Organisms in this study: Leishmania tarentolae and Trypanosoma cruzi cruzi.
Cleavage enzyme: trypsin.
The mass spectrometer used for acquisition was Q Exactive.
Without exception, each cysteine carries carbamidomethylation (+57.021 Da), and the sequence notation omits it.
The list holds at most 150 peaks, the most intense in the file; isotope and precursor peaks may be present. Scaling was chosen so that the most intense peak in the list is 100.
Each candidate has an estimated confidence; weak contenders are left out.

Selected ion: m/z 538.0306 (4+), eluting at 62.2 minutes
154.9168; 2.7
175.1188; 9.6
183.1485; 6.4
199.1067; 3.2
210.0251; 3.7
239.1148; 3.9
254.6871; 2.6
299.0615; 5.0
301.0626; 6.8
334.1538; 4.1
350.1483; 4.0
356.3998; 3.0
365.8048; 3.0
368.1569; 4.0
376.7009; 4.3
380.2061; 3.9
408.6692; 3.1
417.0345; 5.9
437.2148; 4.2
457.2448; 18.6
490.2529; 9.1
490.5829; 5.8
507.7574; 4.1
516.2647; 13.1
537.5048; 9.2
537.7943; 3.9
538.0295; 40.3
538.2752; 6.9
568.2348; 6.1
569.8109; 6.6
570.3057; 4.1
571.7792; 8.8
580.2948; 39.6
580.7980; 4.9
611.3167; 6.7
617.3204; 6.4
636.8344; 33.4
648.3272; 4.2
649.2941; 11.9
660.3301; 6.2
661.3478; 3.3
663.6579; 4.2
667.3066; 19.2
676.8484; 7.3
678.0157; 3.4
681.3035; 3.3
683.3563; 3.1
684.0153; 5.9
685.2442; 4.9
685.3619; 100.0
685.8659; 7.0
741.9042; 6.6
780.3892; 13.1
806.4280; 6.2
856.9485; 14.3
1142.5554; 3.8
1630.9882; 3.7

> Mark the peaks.
- y(1)+ +R, 175.1188
- y(5)+, 660.3301
- y(8)++ +NTR, 516.2647
- y(9)++ +Q, 580.2948
- y(10)++ +L, 636.8344
- y(11)++ +P, 685.3619
- y(11)+++, 457.2448
- y(12)++ +I, 741.9042
- y(13)++ +E, 806.4280
- y(14)++ +T, 856.9485
- y(15)+++ +H, 617.3204
- y(17)+++ +AE, 684.0153
- b(4)+, 437.2148
- b(6)+ +TE, 667.3066
- b(6)++, 334.1538
- b(7)+ +I, 780.3892
- y(9)-NH3+, 1142.5554
- y(9)-NH3++, 571.7792
- y(11)-NH3++, 676.8484
- b(6)-H2O+, 649.2941
- prec++++, 538.0295
- internal HT, 239.1148
- internal EHT-H2O, 350.1483
- internal EHT, 368.1569
- prec++++ isotope, 538.2752
- y(9)++ isotope, 580.7980
- y(11)++ isotope, 685.8659

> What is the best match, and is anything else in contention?
VAEHTEIPLQNTREVQER (high, 99%)

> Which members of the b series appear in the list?
b4, b6 and b7.

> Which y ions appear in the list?
y1, y5, y8, y9, y10, y11, y12, y13, y14, y15 and y17.